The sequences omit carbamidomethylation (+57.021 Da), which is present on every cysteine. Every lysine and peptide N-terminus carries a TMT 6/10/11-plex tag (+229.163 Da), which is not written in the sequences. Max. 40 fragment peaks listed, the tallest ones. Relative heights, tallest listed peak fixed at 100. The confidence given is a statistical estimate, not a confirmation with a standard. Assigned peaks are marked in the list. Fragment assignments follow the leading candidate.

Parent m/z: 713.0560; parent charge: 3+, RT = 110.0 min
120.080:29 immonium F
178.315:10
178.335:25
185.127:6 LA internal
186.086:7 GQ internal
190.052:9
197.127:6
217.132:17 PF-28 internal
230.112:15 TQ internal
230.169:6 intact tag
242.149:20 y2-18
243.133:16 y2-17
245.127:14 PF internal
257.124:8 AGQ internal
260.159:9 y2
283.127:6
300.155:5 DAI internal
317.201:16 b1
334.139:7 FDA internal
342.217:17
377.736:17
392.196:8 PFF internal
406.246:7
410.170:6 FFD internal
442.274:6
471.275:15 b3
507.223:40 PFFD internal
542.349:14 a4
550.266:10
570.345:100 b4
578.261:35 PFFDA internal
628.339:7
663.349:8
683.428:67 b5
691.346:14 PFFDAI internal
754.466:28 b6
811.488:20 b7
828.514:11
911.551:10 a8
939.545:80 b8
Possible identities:
1. SPGVLAGQPFFDAIFTQL (probable)
Modified residues: only the fixed ones | Calculated monoisotopic mass: 2136.1458 Da | Explained intensity: 82% | Source protein: Nicotinate-nucleotide pyrophosphorylase [carboxylating] (QPRT, Q15274) | Position in protein: 50-67 | Organism: Homo sapiens | Neutral mass: 2136.146 Da | Specificity: one end was not made by the enzyme | Order taken from the database: P2-G3, P9-T16, Q17-L18

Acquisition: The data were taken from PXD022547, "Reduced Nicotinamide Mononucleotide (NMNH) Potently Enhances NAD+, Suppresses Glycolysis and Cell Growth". The sample originates from Homo sapiens. The sample: material: cultured cells. The proteins underwent trypsin digestion. Instrument: Orbitrap Fusion Lumos (fragmentation by HCD).